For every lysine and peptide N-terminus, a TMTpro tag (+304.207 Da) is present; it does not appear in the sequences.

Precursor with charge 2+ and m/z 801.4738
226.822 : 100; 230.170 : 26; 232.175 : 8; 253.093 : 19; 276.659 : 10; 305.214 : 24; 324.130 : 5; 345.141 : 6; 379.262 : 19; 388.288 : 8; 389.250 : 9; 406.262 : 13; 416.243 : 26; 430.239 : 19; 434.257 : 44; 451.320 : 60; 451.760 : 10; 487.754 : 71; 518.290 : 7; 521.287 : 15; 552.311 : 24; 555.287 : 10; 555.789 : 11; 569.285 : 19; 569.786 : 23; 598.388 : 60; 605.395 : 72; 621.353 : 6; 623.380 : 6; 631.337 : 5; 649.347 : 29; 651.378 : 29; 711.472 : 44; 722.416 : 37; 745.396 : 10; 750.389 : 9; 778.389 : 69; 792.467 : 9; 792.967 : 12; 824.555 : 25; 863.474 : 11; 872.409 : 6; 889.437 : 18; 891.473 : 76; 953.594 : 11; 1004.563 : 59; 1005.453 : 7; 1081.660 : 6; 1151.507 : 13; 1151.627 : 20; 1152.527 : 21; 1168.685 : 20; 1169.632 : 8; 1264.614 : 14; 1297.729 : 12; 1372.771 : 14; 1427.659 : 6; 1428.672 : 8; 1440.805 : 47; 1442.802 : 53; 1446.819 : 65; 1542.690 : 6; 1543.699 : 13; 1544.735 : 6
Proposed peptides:
  ESQELLFK | high
Monoisotopic mass: 1600.9322 Da
Error: +0.6 ppm
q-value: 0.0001
Organism: Bdellovibrio bacteriovorus
Explained peaks:
226.822 : 100 (n/a); 230.170 : 26 (n/a); 232.175 : 8 (n/a); 253.093 : 19 (n/a); 276.659 : 10 (n/a); 305.214 : 24 (intact tag); 324.130 : 5 (n/a); 345.141 : 6 (int. SQE); 379.262 : 19 (n/a); 388.288 : 8 (n/a); 389.250 : 9 (n/a); 406.262 : 13 (a1); 416.243 : 26 (n/a); 430.239 : 19 (n/a); 434.257 : 44 (b1); 451.320 : 60 (y1); 451.760 : 10 (n/a); 487.754 : 71 (n/a); 518.290 : 7 (n/a); 521.287 : 15 (b2); 552.311 : 24 (n/a); 555.287 : 10 (n/a); 555.789 : 11 (n/a); 569.285 : 19 (n/a); 569.786 : 23 (n/a); 598.388 : 60 (y2); 605.395 : 72 (n/a); 621.353 : 6 (a3); 623.380 : 6 (n/a); 631.337 : 5 (b3-H2O); 649.347 : 29 (b3); 651.378 : 29 (n/a); 711.472 : 44 (y3); 722.416 : 37 (n/a); 745.396 : 10 (n/a); 750.389 : 9 (n/a); 778.389 : 69 (b4); 792.467 : 9 (precursor-H2O++); 792.967 : 12 (precursor-NH3++); 824.555 : 25 (y4); 863.474 : 11 (a5); 872.409 : 6 (n/a); 889.437 : 18 (n/a); 891.473 : 76 (b5); 953.594 : 11 (y5); 1004.563 : 59 (b6); 1005.453 : 7 (n/a); 1081.660 : 6 (y6); 1151.507 : 13 (n/a); 1151.627 : 20 (b7); 1152.527 : 21 (n/a); 1168.685 : 20 (y7); 1169.632 : 8 (n/a); 1264.614 : 14 (n/a); 1297.729 : 12 (n/a); 1372.771 : 14 (n/a); 1427.659 : 6 (n/a); 1428.672 : 8 (n/a); 1440.805 : 47 (n/a); 1442.802 : 53 (n/a); 1446.819 : 65 (n/a); 1542.690 : 6 (n/a); 1543.699 : 13 (n/a); 1544.735 : 6 (n/a)

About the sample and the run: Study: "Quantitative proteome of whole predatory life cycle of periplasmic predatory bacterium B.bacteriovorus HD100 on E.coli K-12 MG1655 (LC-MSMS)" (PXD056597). Sample species: Bdellovibrio bacteriovorus HD100. The sample: strain: HD100 and K-12 MG1655; material: cell pellet; genotype: wild type; medium: Ca/HEPES buffer. Cleaved with trypsin. Recorded on Orbitrap Fusion Lumos.